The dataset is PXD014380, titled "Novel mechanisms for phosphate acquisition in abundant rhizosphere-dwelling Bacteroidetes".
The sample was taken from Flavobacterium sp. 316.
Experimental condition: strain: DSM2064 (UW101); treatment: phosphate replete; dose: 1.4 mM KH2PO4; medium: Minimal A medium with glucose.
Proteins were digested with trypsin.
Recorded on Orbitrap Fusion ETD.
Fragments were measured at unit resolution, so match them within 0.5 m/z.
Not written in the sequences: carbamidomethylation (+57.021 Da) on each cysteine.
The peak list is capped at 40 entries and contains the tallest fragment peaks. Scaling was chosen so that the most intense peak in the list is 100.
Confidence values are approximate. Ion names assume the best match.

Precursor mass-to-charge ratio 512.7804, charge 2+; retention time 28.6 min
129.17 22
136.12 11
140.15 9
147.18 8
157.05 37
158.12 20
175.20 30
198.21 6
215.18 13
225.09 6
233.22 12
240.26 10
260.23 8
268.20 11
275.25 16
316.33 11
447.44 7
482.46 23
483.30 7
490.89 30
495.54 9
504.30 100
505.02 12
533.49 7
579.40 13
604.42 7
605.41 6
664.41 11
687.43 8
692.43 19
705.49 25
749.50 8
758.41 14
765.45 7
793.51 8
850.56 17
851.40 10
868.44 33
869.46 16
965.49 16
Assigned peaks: 175.20 y1 +R; 533.49 y5; 604.42 y6 +A; 705.49 y7 +T; 868.44 y8 +Y; 579.40 b5; 692.43 b6 +L; 793.51 b7 +T; 850.56 b8 +G; 157.05 y1-H2O; 215.18 y2-NH3; 316.33 y3-NH3; 687.43 y7-H2O; 129.17 a1; 664.41 a6; 765.45 a7; 136.12 imm. Y; 851.40 b8 iso1; 869.46 y8 iso1
Putative IDs:
  RYTASLTGR, 0.99
Chemical formula: C43H73N15O14 | Calculated monoisotopic mass: 1023.5461 Da | Error: +0.1 ppm | Share of listed intensity explained: 47% | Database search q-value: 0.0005 | Observed mass: 1023.546 Da | Order taken from the database: none